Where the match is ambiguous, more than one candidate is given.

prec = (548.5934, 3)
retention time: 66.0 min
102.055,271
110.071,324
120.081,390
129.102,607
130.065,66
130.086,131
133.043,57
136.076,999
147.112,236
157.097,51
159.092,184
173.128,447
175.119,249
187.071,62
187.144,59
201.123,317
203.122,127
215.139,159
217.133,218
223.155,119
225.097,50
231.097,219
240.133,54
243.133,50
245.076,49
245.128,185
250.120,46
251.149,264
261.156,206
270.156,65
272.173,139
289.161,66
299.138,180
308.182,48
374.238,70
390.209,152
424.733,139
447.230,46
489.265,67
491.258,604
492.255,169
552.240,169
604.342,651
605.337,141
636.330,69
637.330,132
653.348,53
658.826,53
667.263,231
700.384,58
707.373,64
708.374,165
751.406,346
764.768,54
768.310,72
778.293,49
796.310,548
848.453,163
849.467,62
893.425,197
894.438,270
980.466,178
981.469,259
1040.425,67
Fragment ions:
| m/z | ion |
|---|---|
| 175.119 | y1 |
| 289.161 | y2 |
| 390.209 | y3 |
| 491.258 | y4 |
| 604.342 | y5 |
| 751.406 | y6 |
| 848.453 | y7 |
| 424.733 | y7++ |
| 251.149 | b2 |
| 552.240 | b5 |
| 667.263 | b6 |
| 796.310 | b7 |
| 1040.425 | b9 |
| 778.293 | b7-H2O |
| 223.155 | a2 |
| 768.310 | a7 |
| 102.055 | imm(E) |
| 110.071 | imm(H) |
| 120.081 | imm(F) |
Sequence: HLDGEDEPFITTNR
Confidence: 99%
Calculated monoisotopic mass: 1642.7587 Da; Matched intensity: 41%; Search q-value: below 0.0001; Source protein: M-phase phosphoprotein 8 (Mphosph8, Q3TYA6); Protein's organism: Mus musculus; Order not fixed by the main ion series: H1-L2, D3-E5

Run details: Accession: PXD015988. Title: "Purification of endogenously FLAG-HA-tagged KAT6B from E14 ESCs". The analysed material came from Mus musculus. Endogenous KAT6B was tagged at its N-terminus with FLAG-HA by CRISPR editing in mouse E14 embryonic stem cells, and KAT6B with its associated proteins was purified from nuclear extract by anti-FLAG affinity purification to identify interaction partners. Three replicate purifications were analysed. Experimental condition: strain: E14 embryonic stem cells; material: nuclear extract; genotype: endogenous N-terminal FLAG-HA-tagged Kat6b; treatment: FLAG affinity purification, bait KAT6B; extract: anti-FLAG pull-down eluate, in-gel trypsin digest. The protein sample was treated with trypsin for digestion. Setup: Orbitrap Fusion Lumos, HCD.